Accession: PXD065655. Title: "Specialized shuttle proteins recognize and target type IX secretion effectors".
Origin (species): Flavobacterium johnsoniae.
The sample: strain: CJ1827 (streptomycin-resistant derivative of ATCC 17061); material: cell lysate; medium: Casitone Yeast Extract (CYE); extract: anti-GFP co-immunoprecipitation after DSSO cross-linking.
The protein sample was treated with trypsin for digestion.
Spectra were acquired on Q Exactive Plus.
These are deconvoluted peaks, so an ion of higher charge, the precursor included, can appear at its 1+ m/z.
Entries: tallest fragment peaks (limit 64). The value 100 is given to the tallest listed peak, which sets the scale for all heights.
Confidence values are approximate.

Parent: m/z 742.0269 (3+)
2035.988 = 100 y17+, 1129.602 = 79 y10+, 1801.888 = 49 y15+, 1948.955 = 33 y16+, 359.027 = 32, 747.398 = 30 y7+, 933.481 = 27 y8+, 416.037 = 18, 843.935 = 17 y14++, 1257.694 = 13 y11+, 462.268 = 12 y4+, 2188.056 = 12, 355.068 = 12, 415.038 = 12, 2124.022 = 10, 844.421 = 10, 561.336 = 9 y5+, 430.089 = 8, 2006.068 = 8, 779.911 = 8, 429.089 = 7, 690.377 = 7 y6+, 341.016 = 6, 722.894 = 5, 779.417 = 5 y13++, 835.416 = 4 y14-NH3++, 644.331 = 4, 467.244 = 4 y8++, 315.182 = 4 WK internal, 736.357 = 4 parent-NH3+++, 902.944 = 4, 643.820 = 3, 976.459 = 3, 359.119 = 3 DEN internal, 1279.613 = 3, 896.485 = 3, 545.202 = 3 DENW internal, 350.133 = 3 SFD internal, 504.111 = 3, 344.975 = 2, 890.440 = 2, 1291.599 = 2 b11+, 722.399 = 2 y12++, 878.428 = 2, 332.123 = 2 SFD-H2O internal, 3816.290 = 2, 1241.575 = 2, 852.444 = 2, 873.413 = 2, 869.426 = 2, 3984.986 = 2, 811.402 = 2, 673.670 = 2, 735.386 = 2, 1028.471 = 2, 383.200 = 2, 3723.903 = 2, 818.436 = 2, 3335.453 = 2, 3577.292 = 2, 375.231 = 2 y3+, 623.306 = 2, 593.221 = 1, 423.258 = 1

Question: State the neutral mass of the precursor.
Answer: 2223.059 Da, where the mass equals 3 times (m/z − 1.00728).

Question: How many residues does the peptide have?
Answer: Residue count: 19.

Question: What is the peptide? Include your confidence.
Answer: TSSFDENWKPVWGEVSSIR (very high)

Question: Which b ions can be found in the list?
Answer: b11.